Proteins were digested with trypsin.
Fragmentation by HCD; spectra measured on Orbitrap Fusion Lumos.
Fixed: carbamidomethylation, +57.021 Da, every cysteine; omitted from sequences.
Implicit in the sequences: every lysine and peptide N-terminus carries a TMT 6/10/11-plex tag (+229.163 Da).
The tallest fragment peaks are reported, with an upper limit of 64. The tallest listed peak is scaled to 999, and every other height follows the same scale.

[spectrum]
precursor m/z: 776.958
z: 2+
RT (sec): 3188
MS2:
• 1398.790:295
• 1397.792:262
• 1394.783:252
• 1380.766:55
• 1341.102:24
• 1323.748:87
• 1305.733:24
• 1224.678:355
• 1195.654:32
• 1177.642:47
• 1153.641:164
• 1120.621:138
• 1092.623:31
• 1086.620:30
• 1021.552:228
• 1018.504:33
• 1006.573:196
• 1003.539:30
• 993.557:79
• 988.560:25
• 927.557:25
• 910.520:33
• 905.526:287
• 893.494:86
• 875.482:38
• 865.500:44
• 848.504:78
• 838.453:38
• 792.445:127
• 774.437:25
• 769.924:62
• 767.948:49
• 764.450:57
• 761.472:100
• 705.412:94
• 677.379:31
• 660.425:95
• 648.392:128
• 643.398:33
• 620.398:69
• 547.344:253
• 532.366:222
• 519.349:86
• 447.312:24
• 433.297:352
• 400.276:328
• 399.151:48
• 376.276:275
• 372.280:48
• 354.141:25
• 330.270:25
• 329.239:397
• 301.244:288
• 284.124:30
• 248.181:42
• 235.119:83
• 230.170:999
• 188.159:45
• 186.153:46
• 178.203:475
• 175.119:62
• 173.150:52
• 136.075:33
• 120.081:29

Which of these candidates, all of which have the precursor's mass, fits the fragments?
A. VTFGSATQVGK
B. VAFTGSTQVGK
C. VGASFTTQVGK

Best fit: B

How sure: 99%
Fragment assignments:
120.08 F immonium
230.17 intact tag
301.24 a1
329.24 b1
372.28 a2
376.28 y1
400.28 b2
433.30 y2
519.35 a3
532.37 y3
547.34 b3
620.40 a4
643.40 y4-NH3
648.39 b4
660.43 y4
705.41 b5
761.47 y5
764.45 a6
767.95 precursor-H2O 2+
774.44 b6-H2O
792.45 b6
848.50 y6
865.50 a7
875.48 b7-H2O
893.49 b7
905.53 y7
988.56 y8-H2O
993.56 a8
1003.54 b8-H2O
1006.57 y8
1021.55 b8
1092.62 a9
1120.62 b9
1153.64 y9
1177.64 b10
1224.68 y10